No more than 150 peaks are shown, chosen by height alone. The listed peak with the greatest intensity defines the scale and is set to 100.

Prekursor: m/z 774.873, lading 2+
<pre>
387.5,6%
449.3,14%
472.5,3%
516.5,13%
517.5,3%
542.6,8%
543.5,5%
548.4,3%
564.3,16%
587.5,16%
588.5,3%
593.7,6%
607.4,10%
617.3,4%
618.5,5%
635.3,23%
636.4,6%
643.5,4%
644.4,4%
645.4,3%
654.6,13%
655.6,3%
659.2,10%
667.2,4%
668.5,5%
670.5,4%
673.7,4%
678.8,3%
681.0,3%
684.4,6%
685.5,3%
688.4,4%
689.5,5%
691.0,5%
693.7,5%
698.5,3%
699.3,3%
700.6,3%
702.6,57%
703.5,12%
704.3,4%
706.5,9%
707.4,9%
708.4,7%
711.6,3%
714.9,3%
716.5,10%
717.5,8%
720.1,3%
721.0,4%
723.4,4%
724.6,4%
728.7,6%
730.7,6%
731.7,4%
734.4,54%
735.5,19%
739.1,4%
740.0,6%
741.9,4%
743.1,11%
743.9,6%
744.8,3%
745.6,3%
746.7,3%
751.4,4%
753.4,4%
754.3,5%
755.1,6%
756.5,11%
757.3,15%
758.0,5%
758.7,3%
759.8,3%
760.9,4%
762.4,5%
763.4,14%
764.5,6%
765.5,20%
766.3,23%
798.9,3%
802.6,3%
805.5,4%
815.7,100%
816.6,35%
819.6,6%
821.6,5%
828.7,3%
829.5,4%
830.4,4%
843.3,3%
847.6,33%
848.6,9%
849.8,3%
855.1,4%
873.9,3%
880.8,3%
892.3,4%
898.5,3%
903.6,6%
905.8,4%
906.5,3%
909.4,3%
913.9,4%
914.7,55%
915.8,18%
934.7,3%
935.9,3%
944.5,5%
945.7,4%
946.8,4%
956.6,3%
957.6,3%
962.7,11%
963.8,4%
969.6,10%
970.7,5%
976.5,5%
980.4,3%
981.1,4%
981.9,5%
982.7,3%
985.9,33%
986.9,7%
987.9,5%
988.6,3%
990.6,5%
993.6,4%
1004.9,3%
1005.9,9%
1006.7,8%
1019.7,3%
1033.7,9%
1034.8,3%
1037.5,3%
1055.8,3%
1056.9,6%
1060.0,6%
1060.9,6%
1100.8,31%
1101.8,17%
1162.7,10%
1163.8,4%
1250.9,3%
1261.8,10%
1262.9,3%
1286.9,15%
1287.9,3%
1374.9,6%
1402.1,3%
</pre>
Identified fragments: 387.5 y3 +VLR, 516.5 y4 +E, 587.5 y5 +A, 702.6 y6 +D, 815.7 y7 +I, 914.7 y8 +V, 985.9 y9 +A, 1100.8 y10 +D, 1286.9 y11 +W, 449.3 b3 +M[Oxidation]DW, 564.3 b4 +D, 635.3 b5 +A, 734.4 b6 +V, 847.6 b7 +I, 962.7 b8 +D, 1033.7 b9 +A, 1162.7 b10 +E, 1261.8 b11 +V, 716.5 b6-H2O, 829.5 b7-H2O, 944.5 b8-H2O, 607.4 a5, 706.5 a6, 766.3 precursor-H2O^2+, 517.5 y4 M+1, 588.5 y5 M+1, 636.4 b5 M+1, 703.5 y6 M+1, 735.5 b6 M+1, 816.6 y7 M+1, 848.6 b7 M+1, 915.8 y8 M+1, 963.8 b8 M+1, 986.9 y9 M+1, 1034.8 b9 M+1, 1101.8 y10 M+1, 1163.8 b10 M+1, 1262.9 b11 M+1, 1287.9 y11 M+1
Peptide matches:
- M[Oxidation]DWDAVIDAEVLR (confidence 0.99)
PTMs: oxidation on M1
Matched intensity: 57%
Bond coverage: 10 of 12
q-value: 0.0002
Observed mass: 1547.731 Da

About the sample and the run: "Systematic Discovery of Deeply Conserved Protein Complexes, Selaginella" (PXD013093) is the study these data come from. The sample derives from Selaginella moellendorffii. Conditions of this sample: run type: fraction series; material: green tissue; extract: native protein extract, size exclusion chromatography; fraction: SEC fraction 12. For digestion, trypsin was used. The instrument was Orbitrap Fusion Lumos. Fragment m/z values are accurate only to about 0.5.